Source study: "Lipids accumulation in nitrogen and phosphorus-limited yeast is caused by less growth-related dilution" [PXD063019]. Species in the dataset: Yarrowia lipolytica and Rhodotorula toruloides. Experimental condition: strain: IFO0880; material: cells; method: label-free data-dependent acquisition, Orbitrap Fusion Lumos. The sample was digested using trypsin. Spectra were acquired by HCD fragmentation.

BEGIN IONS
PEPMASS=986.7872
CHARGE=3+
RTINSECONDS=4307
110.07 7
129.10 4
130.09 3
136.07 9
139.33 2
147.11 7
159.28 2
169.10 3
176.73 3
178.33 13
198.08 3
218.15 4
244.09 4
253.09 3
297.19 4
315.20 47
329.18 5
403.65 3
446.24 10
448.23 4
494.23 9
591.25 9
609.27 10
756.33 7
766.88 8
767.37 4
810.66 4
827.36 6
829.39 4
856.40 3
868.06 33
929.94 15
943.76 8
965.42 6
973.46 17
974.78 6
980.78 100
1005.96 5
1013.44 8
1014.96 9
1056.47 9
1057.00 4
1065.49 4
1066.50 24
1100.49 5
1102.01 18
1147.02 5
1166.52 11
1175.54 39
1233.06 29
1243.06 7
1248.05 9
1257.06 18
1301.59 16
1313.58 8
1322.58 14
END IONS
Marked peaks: precursor-H2O+++ = 980.78, y3 = 315.20, b21++ = 1175.54, y21++ = 1233.06, y18++ = 1066.50, b22++ = 1257.06, y19++ = 1102.01, y17++ = 973.46, y22++ = 1301.59, y16++ = 929.94, b23++ = 1322.58, b21-H2O++ = 1166.52, y4 = 446.24, b6 = 609.27, b22-H2O++ = 1248.05, imm Y = 136.07, b6-H2O = 591.25, b19-H2O++ = 1056.47, b18++ = 1014.96, b5 = 494.23, y13++ = 766.88, b23-H2O++ = 1313.58, b9 = 1013.44, y1 = 147.11, imm H = 110.07, b7 = 756.33, b8 = 827.36, b17++ = 965.42, b18-H2O++ = 1005.96, b20++ = 1147.02, b10 = 1100.49, y1-H2O = 129.10, y7 = 829.39, b19++ = 1065.49, y2 = 218.15, b3 = 244.09, y3-H2O = 297.19, int. HD = 253.09, y1-NH3 = 130.09, int. PA = 169.10
Candidate sequences:
  EGGIHDFAWSPNDREFAVTYGYMPAK (very high, 99%)
Chemical formula: C135H188N34O40S
Monoisotopic mass: 2957.3443 Da
Mass error: -1.5 ppm
Share of listed intensity explained: 83%
Cleavages seen: 18 of 25
Stretches of unproven order: E1-G3, P11-D13, R14-A17